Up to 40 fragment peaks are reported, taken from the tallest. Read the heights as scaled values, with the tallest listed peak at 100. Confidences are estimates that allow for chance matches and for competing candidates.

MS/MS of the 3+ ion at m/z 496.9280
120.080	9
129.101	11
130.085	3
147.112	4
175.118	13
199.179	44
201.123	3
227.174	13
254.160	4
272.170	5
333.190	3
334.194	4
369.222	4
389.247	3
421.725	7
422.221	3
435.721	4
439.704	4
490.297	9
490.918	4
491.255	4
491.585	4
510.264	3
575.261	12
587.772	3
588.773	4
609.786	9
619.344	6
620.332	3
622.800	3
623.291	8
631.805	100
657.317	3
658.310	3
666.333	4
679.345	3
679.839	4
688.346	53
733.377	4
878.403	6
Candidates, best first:
1. IILNEQHETTIR with a sodium ion in place of a proton (+21.982 Da) (unlocalised) (prob. 90%)
Protein match: Vitellogenin-6 (vit-6, P18948)
Residues: 558-569
Observed mass: 1487.762 Da
Explained peaks: y1 = 175.118 | y3 = 389.247 | y4 = 490.297 | y5 = 619.344 | y9²⁺ = 575.261 | y10²⁺ = 631.805 | y11²⁺ = 688.346 | b2 = 227.174 | b6 = 733.377 | b7²⁺ = 435.721 | y10-H2O²⁺ = 622.800 | y10-NH3²⁺ = 623.291 | y11-H2O²⁺ = 679.345 | y11-NH3²⁺ = 679.839 | a2 = 199.179 | prec-H2O³⁺ = 490.918 | prec-NH3³⁺ = 491.255 | prec-NH3³⁺ 13C = 491.585

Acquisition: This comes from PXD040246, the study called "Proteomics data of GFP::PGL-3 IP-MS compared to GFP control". Source species: Caenorhabditis elegans. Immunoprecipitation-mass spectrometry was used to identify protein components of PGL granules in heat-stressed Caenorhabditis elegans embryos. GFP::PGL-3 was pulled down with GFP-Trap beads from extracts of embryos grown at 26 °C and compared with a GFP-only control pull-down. The sample: material: embryos; treatment: heat stress (26 °C); extract: GFP-Trap immunoprecipitation. Digest: trypsin. Mass spectrometer Orbitrap Exploris 480, fragmentation HCD.